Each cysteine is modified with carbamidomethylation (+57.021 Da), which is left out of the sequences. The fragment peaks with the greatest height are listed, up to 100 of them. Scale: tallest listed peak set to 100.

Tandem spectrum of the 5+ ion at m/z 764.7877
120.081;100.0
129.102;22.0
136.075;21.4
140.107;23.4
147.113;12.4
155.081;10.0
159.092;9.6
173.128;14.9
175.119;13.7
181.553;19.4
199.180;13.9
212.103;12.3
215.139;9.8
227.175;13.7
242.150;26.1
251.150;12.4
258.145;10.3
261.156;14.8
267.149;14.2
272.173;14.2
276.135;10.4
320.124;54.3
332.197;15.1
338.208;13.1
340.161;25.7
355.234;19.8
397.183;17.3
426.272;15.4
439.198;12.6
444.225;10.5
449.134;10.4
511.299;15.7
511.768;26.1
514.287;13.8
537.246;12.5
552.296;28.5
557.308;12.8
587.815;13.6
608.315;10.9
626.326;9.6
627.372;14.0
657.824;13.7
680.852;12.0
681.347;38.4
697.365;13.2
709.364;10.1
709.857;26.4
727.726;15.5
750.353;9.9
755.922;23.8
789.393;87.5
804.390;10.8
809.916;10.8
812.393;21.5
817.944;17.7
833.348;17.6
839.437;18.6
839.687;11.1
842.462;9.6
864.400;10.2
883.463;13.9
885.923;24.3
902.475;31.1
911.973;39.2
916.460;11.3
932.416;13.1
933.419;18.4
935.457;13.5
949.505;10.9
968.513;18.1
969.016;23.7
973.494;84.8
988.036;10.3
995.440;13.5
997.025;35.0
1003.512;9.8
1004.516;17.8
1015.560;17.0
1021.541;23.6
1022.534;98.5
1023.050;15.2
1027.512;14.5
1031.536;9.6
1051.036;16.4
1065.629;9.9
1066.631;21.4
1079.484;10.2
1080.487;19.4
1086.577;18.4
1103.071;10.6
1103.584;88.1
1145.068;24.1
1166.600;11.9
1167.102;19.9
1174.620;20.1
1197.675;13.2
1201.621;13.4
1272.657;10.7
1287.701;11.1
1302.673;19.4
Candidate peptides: {"GDFFPPERPQQLPHGLGGIGMGLGPGGQPIDAN(deam)HLNK": "90%"}
PTMs: deamidation on N33
Calculated mass: 3818.8951 Da
Precursor mass error: +1.8 ppm
Cleavages seen: 12 of 36
Source protein: Heterogeneous nuclear ribonucleoprotein M (HNRNPM, P52272)
Neutral mass: 3818.902 Da
Stretches of unproven order: G1-F3, F4-G20, M21-G22, P25-Q28, P29-I30, H34-L35
Fragment matches:
120.081 → imm. F
129.102 → y1-H2O
147.113 → y1
212.103 → GPG internal
261.156 → y2
320.124 → b3
340.161 → PGGQ internal
511.299 → y4
511.768 → y9²⁺
608.315 → PERPQ internal
626.326 → y5
681.347 → y13²⁺
697.365 → y6
709.857 → y14²⁺
812.393 → y7
1003.512 → b30³⁺
1004.516 → y9-H2O
1022.534 → y9
1051.036 → b20²⁺
1145.068 → b22²⁺
1201.621 → b23²⁺

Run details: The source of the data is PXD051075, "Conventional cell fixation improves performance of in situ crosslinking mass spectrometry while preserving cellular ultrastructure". Organisms in this study: Escherichia coli and Homo sapiens. Digestion was done with trypsin. Tandem mass spectra were obtained on Orbitrap Eclipse by means of HCD fragmentation.